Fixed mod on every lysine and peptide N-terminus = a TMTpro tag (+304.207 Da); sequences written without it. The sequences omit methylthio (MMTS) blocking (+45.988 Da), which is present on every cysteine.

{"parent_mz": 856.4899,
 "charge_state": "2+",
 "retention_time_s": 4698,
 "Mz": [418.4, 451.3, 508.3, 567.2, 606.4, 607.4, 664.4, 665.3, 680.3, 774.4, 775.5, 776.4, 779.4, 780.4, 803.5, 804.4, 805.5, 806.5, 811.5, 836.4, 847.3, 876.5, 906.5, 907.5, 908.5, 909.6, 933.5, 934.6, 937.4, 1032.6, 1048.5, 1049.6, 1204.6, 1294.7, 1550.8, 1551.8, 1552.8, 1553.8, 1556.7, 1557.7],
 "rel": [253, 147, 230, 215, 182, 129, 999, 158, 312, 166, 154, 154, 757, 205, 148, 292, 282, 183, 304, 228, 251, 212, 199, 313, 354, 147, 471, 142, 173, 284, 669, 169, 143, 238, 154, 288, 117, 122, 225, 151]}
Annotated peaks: 451.3 y1; 508.3 y2; 607.4 y3; 664.4 y4; 876.5 y6; 933.5 y7; 1032.6 y8; 1294.7 y10; 418.4 b1; 567.2 b2; 680.3 b3; 836.4 b5; 1048.5 b7; 1204.6 b9; 779.4 y5 or b4; 847.3 parent-H2O²⁺; 665.3 y4 isotope; 934.6 y7 isotope; 1049.6 b7 isotope
Possible peptides:
- ICIVGPN[+0.9840]GVGK 90%
Formula: C63[13C]14H132N14[15N]4O20S2
Monoisotopic mass: 1710.9658 Da
Bond coverage: 9 of 10
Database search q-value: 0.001
Source protein: ATP-binding cassette sub-family F member 1 (ABCF1, Q8NE71)
Residues: 654-664
Taxon: Homo sapiens
Precursor neutral mass: 1710.965 Da

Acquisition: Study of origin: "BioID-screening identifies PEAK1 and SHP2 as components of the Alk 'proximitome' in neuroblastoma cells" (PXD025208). Source species: Homo sapiens. Sample conditions: strain: neuroblastoma cell line expressing inducible ALK-BirA*; material: cells; extract: streptavidin pull-down of biotinylated proteins. Protease: trypsin. Instrument: Orbitrap Fusion Lumos (fragmentation by CID). Fragments were measured at unit resolution, so match them within 0.5 m/z.